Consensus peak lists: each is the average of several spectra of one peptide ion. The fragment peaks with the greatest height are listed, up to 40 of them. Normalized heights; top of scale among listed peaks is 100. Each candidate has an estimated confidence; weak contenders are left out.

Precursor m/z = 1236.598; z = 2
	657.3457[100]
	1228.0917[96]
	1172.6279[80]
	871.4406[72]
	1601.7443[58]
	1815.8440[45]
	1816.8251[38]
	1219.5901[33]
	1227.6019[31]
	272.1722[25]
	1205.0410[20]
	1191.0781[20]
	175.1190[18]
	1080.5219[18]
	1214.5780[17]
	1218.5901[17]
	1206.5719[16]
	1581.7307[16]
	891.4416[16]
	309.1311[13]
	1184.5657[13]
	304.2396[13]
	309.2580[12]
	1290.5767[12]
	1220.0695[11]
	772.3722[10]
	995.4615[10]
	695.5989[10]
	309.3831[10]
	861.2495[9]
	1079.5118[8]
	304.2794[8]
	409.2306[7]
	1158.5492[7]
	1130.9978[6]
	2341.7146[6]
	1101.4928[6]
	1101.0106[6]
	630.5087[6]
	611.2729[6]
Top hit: FVIAC(cam)GSRPYHPTDVDFTHPR, probability 0.90
Modifications: carbamidomethylation on C5
Chemical formula: C111H162N32O31S
Monoisotopic mass: 2471.1804 Da
Matched intensity: 60%
Taxon: Escherichia coli
Identified fragments:
175.1190,y1
272.1722,y2
409.2306,y3
657.3457,y5
772.3722,y6
871.4406,y7
891.4416,b8
1101.0106,b19++
1184.5657,y10
1227.6019,prec-H2O++
1228.0917,prec-NH3++
1581.7307,y13
1601.7443,b14
1815.8440,b16
1816.8251,b16 isotope

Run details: Sample organism: Escherichia coli. The method of fragmentation was HCD.